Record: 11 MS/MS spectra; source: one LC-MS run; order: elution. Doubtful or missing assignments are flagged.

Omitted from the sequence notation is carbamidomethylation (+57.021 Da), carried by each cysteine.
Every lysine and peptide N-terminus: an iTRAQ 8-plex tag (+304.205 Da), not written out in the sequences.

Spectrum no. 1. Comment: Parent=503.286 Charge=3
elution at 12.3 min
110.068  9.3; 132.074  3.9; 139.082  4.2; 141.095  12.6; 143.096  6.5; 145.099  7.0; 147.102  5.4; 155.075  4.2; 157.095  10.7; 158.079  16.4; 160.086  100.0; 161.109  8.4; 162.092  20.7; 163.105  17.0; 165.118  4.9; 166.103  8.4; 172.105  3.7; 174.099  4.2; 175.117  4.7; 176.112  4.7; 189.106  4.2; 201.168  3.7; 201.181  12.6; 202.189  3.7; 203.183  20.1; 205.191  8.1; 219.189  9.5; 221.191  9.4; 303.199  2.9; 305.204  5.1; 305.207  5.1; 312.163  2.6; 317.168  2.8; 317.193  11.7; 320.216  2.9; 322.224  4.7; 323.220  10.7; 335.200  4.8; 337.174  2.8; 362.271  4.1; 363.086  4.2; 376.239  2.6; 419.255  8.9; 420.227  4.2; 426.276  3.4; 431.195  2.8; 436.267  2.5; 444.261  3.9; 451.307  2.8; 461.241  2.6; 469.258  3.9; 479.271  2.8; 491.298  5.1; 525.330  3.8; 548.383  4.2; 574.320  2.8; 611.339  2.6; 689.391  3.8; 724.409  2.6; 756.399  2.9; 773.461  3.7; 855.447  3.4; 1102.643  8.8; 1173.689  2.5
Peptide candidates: no peptide assigned

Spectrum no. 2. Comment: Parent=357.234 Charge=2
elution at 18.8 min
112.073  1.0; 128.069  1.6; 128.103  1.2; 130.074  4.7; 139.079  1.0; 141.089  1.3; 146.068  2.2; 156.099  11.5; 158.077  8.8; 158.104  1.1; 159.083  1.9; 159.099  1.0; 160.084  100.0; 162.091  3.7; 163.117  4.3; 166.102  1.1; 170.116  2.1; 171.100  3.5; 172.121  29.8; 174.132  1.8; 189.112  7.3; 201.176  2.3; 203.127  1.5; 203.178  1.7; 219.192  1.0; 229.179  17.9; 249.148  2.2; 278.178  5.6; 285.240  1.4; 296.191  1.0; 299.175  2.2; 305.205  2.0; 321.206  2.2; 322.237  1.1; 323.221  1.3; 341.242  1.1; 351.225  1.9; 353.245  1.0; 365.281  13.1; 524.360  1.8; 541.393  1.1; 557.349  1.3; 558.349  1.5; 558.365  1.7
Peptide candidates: no peptide assigned

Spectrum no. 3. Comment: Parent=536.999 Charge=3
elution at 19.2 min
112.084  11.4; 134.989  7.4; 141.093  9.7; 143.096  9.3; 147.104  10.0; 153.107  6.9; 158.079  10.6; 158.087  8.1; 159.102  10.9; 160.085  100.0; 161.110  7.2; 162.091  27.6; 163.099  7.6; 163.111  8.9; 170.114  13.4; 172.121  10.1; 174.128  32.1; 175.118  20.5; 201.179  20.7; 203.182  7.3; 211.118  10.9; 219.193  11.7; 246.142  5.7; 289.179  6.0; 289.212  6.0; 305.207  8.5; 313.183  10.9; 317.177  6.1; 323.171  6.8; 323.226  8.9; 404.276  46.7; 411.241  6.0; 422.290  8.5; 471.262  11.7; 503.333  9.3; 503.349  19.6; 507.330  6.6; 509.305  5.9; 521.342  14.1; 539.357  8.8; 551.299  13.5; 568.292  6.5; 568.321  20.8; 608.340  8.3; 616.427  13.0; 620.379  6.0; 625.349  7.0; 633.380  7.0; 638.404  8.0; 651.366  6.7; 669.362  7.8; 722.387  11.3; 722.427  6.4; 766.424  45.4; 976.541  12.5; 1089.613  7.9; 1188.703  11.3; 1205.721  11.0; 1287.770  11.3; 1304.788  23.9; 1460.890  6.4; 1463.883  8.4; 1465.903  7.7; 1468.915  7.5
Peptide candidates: no peptide assigned

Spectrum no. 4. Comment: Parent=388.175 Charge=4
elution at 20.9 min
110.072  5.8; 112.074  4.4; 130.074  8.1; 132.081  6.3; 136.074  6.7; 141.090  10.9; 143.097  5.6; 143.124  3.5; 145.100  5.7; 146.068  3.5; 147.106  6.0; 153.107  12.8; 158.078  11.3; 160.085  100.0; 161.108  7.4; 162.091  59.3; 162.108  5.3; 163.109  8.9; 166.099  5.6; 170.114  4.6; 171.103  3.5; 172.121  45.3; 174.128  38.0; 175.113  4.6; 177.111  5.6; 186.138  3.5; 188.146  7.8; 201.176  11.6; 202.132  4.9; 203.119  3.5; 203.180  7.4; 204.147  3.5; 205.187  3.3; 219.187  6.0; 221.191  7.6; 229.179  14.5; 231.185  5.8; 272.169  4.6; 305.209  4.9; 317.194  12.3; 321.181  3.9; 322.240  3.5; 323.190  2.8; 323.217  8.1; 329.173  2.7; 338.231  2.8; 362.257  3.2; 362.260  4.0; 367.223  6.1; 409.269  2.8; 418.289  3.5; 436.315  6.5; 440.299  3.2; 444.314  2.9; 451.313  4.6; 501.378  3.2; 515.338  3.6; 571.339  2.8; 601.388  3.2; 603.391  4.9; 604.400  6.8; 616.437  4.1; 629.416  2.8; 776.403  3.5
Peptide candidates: none found

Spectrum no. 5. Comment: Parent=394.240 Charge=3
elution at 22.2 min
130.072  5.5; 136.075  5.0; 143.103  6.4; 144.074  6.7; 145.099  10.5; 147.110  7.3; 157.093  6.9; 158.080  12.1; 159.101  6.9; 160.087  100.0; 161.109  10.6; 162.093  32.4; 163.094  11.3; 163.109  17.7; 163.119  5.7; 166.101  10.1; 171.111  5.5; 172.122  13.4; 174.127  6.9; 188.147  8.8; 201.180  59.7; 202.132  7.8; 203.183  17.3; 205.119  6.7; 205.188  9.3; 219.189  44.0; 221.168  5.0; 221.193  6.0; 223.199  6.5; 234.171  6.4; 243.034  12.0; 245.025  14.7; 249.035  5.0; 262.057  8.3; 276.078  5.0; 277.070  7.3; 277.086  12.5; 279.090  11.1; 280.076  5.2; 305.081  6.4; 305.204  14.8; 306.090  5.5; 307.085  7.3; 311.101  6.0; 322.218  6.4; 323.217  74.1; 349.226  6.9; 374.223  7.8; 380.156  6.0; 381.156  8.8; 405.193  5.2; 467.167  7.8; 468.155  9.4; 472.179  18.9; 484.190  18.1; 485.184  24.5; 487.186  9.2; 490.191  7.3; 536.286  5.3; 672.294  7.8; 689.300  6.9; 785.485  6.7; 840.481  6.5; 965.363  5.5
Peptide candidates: not identified

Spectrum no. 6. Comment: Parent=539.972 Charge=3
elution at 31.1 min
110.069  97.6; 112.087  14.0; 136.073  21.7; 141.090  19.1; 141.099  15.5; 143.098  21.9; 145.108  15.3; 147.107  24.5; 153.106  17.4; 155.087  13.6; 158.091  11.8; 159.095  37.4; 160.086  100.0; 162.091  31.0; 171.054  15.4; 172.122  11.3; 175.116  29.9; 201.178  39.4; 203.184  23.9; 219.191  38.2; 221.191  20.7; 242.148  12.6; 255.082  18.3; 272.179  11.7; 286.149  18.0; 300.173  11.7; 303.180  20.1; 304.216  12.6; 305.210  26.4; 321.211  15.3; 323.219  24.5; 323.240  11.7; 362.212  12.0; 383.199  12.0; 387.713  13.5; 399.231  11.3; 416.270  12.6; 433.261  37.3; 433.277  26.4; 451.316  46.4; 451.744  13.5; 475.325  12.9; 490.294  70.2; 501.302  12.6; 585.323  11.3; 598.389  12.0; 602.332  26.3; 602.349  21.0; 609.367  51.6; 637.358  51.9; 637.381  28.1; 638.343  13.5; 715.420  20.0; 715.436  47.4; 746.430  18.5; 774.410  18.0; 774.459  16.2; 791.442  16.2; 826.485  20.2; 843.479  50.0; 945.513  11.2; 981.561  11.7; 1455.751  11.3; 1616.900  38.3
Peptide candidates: unassigned

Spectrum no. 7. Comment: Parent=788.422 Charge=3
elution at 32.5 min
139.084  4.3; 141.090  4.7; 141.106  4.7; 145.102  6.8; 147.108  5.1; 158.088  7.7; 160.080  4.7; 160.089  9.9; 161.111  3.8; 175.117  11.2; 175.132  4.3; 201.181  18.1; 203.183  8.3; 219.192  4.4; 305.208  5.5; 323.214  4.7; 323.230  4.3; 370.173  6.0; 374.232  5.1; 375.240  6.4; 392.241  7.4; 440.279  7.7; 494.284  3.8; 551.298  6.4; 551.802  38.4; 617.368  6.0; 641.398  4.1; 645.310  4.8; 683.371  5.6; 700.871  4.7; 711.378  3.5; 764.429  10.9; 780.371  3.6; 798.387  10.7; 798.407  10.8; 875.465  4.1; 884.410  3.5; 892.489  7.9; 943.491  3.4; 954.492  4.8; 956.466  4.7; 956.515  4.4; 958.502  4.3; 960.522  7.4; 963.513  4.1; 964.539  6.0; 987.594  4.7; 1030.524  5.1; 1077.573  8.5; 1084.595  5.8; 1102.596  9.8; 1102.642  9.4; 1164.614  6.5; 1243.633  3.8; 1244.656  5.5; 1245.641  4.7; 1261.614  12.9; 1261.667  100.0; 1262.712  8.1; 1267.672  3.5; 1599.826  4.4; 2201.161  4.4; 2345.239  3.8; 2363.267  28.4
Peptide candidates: no reliable match

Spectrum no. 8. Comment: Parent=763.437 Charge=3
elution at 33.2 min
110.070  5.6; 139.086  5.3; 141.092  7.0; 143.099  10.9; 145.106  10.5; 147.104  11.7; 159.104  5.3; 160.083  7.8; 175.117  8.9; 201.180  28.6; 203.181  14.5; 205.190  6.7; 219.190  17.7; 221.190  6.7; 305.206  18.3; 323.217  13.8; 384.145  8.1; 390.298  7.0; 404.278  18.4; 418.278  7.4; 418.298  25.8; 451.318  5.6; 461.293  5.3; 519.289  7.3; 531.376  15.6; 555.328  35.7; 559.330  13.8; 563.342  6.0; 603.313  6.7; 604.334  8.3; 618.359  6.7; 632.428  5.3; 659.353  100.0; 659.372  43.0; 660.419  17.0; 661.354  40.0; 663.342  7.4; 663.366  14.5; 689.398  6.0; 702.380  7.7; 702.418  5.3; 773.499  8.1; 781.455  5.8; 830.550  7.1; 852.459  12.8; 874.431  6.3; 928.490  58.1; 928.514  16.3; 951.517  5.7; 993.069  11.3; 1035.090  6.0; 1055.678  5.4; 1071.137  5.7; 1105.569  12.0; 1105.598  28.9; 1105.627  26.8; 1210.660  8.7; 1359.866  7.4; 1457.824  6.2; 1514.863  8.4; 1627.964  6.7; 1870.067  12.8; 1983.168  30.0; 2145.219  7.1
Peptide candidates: no confident match
A peptide near this m/z would explain some peaks: VSNFKPGVYAVSVTGR (3+), giving y1 175.117, y5 519.289, y6 618.359, y7 689.398, y8 852.459, y11 1105.598

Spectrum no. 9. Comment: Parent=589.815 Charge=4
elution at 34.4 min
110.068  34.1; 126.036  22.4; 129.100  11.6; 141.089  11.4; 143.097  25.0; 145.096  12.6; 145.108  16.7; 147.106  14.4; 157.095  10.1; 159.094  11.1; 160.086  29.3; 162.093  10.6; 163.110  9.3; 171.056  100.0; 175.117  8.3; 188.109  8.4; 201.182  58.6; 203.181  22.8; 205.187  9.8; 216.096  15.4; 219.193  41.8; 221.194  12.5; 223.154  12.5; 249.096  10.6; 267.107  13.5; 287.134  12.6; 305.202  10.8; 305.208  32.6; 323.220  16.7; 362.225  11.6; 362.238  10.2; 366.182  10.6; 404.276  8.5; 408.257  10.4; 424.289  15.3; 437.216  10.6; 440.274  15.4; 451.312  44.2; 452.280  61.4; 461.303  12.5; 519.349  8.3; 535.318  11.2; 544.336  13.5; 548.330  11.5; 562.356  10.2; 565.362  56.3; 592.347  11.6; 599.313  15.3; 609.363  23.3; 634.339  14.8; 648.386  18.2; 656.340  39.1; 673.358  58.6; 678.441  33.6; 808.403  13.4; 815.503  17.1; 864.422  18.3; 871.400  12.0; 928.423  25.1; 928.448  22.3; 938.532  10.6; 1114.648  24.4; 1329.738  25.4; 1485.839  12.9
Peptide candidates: no confident match

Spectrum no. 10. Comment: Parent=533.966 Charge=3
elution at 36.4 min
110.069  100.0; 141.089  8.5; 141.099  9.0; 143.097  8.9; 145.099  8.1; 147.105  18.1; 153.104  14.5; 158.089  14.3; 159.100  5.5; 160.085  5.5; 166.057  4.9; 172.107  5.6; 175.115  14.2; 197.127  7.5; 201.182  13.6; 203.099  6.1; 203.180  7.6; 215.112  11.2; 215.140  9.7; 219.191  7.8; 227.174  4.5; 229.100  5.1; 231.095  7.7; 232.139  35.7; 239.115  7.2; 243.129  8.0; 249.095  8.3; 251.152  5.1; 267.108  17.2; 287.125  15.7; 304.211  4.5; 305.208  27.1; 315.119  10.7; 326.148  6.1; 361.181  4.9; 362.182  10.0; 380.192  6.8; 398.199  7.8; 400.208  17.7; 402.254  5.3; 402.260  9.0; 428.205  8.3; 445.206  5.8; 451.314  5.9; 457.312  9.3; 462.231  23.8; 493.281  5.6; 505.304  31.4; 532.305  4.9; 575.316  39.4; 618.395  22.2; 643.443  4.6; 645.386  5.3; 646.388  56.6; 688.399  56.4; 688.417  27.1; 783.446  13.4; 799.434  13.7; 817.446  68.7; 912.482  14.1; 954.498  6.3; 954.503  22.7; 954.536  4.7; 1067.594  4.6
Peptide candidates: unidentified

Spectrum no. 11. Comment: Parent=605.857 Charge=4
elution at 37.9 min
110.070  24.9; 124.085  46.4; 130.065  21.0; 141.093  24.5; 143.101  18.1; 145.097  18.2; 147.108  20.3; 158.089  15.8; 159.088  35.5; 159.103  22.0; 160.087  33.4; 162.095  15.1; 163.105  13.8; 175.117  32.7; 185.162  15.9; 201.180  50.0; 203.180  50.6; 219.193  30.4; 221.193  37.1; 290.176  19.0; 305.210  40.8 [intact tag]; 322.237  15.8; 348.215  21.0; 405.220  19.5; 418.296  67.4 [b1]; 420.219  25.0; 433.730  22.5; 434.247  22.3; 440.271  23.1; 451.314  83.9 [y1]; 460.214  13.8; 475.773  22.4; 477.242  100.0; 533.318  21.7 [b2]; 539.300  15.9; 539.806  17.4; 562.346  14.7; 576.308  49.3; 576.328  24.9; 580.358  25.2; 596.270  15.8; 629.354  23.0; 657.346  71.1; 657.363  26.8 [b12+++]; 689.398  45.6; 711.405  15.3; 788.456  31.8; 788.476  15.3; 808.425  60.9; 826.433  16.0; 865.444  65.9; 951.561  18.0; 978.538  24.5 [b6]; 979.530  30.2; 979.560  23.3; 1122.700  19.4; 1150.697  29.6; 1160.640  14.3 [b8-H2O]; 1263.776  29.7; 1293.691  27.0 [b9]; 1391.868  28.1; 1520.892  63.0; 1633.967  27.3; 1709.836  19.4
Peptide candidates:
  LDSRMATVDFPKK - 40%

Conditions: Sample organism: Mus musculus. Conditions of this sample: material: cultured fibroblast cells; time: 24 h treatment; medium: DMEM with 10% fetal bovine serum; mixed in run: normal NIH-3T3 and Ras-transformed NIH-3T3 cells treated with vehicle (DMSO), geldanamycin, PU-H71 or pochoxime A. The proteins had been digested by trypsin. Tandem mass spectra were obtained on TripleTOF 5600.